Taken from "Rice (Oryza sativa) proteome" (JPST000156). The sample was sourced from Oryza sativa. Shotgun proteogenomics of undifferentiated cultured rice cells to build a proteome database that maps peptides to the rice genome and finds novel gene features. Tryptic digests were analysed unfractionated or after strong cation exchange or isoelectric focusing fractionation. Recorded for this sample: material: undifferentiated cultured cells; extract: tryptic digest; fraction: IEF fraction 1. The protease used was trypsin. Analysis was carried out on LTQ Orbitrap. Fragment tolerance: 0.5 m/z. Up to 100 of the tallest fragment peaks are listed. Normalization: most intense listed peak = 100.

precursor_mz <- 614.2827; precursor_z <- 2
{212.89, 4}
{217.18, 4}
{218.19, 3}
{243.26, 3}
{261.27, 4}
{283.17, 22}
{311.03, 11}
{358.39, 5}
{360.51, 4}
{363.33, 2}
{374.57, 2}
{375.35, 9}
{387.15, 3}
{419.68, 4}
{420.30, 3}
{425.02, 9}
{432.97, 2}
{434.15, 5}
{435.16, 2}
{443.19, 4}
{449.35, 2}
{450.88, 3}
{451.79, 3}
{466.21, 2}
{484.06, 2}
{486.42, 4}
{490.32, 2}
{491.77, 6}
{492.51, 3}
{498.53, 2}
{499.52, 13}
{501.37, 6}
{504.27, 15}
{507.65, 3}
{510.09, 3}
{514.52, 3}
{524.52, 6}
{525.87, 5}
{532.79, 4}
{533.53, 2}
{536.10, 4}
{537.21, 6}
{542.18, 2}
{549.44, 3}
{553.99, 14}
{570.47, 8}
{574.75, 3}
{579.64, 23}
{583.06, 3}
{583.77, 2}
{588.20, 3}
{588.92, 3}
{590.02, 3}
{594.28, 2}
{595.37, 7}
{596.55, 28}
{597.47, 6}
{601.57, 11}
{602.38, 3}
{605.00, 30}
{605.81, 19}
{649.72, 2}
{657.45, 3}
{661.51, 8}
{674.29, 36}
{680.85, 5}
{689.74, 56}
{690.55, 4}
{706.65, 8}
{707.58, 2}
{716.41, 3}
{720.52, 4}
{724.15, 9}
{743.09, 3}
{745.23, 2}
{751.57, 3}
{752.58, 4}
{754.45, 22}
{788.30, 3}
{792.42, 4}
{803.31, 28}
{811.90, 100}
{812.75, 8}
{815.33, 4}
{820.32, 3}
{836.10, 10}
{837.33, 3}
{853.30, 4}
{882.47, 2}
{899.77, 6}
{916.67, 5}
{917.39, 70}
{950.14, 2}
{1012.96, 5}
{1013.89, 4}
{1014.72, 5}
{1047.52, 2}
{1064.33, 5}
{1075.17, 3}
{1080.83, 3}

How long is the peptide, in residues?
The peptide has 10 residues.

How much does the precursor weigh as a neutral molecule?
1226.551 Da, obtained as 2 × (m/z − 1.00728).

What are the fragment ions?
375.35 → y(3)
504.27 → y(4)
674.29 → y(6)
803.31 → y(7)
917.39 → y(8)
311.03 → b(2)
425.02 → b(3)
553.99 → b(4)
724.15 → b(6)
853.30 → b(7)
536.10 → b(4)-H2O
537.21 → b(4)-NH3
283.17 → a(2)
605.00 → precursor-H2O 2+

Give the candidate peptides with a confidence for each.
YFNEGLENNK
Conf.: 99%

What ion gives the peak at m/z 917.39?
mz=917.39; ion=y(8); description=the last 8 residues (NEGLENNK), charge 1+

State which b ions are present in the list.
b2, b3, b4, b6 and b7.

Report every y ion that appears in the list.
y3, y4, y6, y7 and y8.

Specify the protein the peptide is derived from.
Serine hydroxymethyltransferase (LOC_Os12g22030, Q2QT32), residues 492 to 501 (other genes whose proteins hold it: 1).